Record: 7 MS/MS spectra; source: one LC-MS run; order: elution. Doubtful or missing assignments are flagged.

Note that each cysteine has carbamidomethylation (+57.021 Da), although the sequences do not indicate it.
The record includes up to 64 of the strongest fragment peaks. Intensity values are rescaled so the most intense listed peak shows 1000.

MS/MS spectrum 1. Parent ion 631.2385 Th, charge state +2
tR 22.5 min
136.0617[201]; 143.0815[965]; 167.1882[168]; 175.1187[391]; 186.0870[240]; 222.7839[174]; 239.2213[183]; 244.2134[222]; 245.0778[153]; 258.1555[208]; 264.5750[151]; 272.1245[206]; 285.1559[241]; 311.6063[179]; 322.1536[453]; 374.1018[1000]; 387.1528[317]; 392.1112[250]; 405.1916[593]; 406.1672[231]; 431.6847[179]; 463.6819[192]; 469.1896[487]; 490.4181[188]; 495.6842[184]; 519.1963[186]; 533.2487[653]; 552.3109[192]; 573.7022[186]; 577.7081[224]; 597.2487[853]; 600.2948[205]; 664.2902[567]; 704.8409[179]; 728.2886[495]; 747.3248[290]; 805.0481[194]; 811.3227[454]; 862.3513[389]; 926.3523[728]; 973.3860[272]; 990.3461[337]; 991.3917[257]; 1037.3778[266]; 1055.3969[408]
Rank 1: none found
Precursor neutral mass: 1260.462 Da

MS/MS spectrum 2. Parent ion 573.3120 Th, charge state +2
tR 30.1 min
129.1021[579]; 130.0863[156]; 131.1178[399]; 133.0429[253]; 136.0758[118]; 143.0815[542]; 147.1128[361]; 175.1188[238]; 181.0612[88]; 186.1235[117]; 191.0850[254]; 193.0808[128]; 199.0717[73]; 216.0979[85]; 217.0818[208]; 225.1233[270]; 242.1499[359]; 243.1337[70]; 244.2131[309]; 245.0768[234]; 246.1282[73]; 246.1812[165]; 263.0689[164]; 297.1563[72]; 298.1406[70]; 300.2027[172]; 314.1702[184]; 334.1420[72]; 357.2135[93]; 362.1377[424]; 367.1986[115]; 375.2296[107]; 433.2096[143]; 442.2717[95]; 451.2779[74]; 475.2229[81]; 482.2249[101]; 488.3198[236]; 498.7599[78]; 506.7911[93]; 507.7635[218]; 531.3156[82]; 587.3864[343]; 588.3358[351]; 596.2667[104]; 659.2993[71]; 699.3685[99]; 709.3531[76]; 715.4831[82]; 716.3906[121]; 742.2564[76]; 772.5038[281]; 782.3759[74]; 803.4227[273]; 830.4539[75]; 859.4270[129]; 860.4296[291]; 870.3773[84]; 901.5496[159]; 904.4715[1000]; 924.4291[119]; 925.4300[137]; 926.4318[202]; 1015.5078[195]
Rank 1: IQTSQGGVEVK (prob. 0.99)
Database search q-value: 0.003; Species: Entamoeba histolytica; Precursor neutral mass: 1144.609 Da
Fragment annotation: y1 147.1128 | y2 246.1812 | y3 375.2296 | y5 531.3156 | y6 588.3358 | y7 716.3906 | y8 803.4227 | y9 904.4715 | b2 242.1499 | y1-H2O 129.1021 | y1-NH3 130.0863 | y3-H2O 357.2135 | y7-NH3 699.3685 | y10-NH3 1015.5078 | y10-H2O(2+) 507.7635 | b2-NH3 225.1233
Likely also present: NKENECACINDGYK (3+), giving y3 367.1986 | y4 482.2249 | y5 596.2667 | y6 709.3531

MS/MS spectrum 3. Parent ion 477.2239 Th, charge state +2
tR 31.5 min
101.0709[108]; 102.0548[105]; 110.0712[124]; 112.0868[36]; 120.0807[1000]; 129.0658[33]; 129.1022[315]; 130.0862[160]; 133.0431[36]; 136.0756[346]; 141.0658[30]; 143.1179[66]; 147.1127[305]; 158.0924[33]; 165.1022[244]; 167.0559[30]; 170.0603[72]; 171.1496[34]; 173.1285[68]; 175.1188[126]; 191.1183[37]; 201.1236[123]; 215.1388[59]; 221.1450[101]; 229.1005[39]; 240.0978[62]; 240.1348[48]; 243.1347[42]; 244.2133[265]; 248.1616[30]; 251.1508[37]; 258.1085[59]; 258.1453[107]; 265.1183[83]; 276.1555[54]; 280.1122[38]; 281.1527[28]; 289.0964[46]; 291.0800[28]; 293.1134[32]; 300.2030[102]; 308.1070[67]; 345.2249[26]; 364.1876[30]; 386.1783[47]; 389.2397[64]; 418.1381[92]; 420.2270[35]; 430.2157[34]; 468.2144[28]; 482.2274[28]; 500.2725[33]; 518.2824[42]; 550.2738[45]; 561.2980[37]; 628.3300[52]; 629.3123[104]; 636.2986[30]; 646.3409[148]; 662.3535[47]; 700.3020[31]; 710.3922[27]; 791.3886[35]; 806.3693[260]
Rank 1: FCQEIEK (prob. 0.98)
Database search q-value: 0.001; Species: Entamoeba histolytica; Precursor neutral mass: 952.433 Da
Fragment annotation: y1 147.1127 | y2 276.1555 | y3 389.2397 | y4 518.2824 | y5 646.3409 | y6 806.3693 | b2 308.1070 | y1-H2O 129.1022 | y1-NH3 130.0862 | y2-H2O 258.1453 | y4-H2O 500.2725 | y5-H2O 628.3300 | y5-NH3 629.3123 | a2 280.1122 | p-H2O(2+) 468.2144 | int(EI-CO) 215.1388 | int(QE-H2O) 240.0978 | int(EI) 243.1347 | int(QE) 258.1085 | int(CQ) 289.0964 | int(CQE) 418.1381 | immonium Q 101.0709 | immonium E 102.0548 | immonium F 120.0807 | immonium C(cam) 133.0431

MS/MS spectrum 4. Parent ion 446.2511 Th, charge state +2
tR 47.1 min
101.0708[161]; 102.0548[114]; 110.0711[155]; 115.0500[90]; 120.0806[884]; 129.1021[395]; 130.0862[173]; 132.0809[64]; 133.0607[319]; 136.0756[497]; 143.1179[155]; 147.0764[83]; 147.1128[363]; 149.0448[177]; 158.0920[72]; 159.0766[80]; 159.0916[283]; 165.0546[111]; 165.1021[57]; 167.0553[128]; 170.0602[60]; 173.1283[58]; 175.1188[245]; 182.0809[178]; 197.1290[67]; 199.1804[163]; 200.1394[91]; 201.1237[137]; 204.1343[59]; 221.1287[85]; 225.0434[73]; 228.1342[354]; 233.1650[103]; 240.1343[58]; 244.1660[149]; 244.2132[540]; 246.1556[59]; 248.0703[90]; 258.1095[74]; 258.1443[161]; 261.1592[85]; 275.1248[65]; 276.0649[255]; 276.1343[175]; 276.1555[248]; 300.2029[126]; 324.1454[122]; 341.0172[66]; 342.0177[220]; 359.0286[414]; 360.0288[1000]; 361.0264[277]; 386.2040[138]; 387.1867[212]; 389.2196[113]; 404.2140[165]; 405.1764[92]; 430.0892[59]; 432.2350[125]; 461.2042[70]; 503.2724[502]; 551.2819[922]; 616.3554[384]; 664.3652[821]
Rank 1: GGIIFQEK (prob. 0.98)
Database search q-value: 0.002; Species: Entamoeba histolytica; Precursor neutral mass: 890.488 Da
Fragment annotation: y1 147.1128 | y2 276.1555 | y3 404.2140 | y4 551.2819 | y5 664.3652 | b2 115.0500 | b3 228.1342 | y1-H2O 129.1021 | y1-NH3 130.0862 | y2-H2O 258.1443 | y3-H2O 386.2040 | y3-NH3 387.1867 | a3 200.1394 | int(IFQ) 389.2196 | int(FQE) 405.1764 | immonium Q 101.0708 | immonium E 102.0548 | immonium F 120.0806

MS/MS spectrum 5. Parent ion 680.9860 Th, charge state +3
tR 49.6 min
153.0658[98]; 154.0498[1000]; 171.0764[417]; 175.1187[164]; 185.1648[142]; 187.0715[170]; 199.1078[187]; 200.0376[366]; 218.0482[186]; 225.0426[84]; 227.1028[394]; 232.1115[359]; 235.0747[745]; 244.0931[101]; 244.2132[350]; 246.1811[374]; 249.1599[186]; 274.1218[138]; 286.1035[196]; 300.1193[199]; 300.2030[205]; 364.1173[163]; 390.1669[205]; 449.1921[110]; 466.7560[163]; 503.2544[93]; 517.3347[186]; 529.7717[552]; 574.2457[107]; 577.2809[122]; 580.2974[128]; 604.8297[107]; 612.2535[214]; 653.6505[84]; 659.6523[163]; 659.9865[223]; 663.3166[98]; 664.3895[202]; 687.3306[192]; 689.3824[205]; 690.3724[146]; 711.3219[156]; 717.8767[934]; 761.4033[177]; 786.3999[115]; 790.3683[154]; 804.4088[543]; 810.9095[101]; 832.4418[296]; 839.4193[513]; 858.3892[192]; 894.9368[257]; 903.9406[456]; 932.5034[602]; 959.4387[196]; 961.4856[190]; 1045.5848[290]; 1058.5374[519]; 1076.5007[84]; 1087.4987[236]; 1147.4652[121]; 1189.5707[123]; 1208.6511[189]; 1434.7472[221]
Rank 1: EENIFHEHTSEVERER (prob. 0.50)
Precursor neutral mass: 2039.936 Da
Fragment annotation: y1 175.1187 | y8(2+) 503.2544

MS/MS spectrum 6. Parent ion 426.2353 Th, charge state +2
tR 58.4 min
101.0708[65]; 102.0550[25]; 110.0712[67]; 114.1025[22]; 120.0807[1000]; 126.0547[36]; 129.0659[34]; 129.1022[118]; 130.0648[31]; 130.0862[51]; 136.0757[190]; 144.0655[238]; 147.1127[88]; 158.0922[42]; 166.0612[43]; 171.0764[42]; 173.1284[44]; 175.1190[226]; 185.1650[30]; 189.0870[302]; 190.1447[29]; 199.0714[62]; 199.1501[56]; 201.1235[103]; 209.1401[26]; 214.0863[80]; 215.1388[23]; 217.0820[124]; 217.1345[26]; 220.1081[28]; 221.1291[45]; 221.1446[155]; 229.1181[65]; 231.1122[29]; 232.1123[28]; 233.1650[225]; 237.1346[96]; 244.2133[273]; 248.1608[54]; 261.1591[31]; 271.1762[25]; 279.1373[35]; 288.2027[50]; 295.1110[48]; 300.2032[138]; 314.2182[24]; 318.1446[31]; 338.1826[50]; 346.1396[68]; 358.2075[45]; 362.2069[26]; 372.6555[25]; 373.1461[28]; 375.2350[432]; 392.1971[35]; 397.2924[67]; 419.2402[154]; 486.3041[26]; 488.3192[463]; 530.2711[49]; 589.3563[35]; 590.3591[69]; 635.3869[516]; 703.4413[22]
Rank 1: DTFISLR (prob. 0.90)
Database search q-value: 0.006; Species: Entamoeba histolytica; Precursor neutral mass: 850.456 Da
Fragment annotation: y1 175.1190 | y2 288.2027 | y3 375.2350 | y4 488.3192 | y5 635.3869 | b2 217.0820 | y1-NH3 158.0922 | y2-NH3 271.1762 | y3-NH3 358.2075 | b2-H2O 199.0714 | b3-H2O 346.1396 | a2 189.0870 | int(IS-CO) 173.1284 | int(IS) 201.1235 | int(FI-CO) 233.1650 | int(FI) 261.1591 | int(TFI) 362.2069 | immonium F 120.0807

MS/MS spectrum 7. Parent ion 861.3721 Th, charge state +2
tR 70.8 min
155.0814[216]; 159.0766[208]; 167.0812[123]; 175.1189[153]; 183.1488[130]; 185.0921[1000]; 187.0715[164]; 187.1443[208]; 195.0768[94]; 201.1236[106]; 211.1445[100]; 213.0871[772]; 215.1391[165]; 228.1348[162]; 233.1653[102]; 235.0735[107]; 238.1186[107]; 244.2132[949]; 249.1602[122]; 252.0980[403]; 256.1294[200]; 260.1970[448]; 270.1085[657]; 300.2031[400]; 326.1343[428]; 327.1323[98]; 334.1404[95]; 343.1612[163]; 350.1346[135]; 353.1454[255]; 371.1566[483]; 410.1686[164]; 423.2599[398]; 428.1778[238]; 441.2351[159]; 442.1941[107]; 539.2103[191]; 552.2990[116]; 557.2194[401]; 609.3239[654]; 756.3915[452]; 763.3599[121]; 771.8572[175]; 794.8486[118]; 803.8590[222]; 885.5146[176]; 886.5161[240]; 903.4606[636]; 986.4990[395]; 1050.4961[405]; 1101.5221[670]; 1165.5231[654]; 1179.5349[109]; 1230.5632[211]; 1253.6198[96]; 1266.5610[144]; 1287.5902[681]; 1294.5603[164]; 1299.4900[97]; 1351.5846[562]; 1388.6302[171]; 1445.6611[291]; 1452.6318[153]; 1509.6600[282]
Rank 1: none found
Precursor neutral mass: 1720.730 Da
Seems to contain ions of: DPGTGENM(ox)FFGEYLK (2+), giving b2 213.0871 | y2 260.1970 | b3 270.1085 | b4 371.1566 | y3 423.2599 | b5 428.1778 | y4 552.2990 | b6 557.2194 | y5 609.3239 | y6 756.3915 | y7 903.4606 | y8 1050.4961

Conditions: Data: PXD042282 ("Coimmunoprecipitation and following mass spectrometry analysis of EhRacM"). The sample was taken from Entamoeba histolytica HM-1:IMSS. The study asks which proteins bind the Rho small GTPase EhRacM, a negative regulator of macropinocytosis in Entamoeba histolytica. HA-tagged EhRacM and an empty HA vector (mock) were expressed in trophozoites, crosslinked, and immunoprecipitated with anti-HA. Three independent co-IP pairs were analysed by shotgun proteomics. Sample details: strain: HM-1:IMSS; material: trophozoites; genotype: empty vector (pEhEx-HA mock); treatment: DSP crosslinking; medium: BIS medium; extract: anti-HA co-immunoprecipitation eluate. The protease here was trypsin. Note that the instrument was Orbitrap Fusion Lumos.